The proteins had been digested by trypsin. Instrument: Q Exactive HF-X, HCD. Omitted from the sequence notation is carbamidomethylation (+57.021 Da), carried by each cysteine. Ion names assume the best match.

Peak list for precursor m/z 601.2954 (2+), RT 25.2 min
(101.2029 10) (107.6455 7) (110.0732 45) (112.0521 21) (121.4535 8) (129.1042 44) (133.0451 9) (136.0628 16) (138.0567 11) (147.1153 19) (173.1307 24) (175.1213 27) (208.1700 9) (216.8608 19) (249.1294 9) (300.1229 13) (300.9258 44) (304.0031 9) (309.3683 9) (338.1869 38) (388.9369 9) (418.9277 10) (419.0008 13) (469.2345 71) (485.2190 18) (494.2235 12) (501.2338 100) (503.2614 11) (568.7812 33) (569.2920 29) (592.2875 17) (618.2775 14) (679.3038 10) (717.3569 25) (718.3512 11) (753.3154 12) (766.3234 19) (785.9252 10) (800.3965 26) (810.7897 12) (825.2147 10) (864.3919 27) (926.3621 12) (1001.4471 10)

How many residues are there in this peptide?
10 residues in total.

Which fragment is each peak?
501.2338 y8^2, 469.2345 y8-CH4SO^2, 110.0732 immonium H, 338.1869 b3, 569.2920 precursor-CH4SO^2, 864.3919 y7, 175.1213 y1, 800.3965 y7-CH4SO, 717.3569 y6, 173.1307 a2, 485.2190 b4, 592.2875 precursor-H2O^2, 618.2775 y5, 503.2614 y4, 1001.4471 y8

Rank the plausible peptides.
1. TVHM(+15.99)VDVNDR - secure, 99%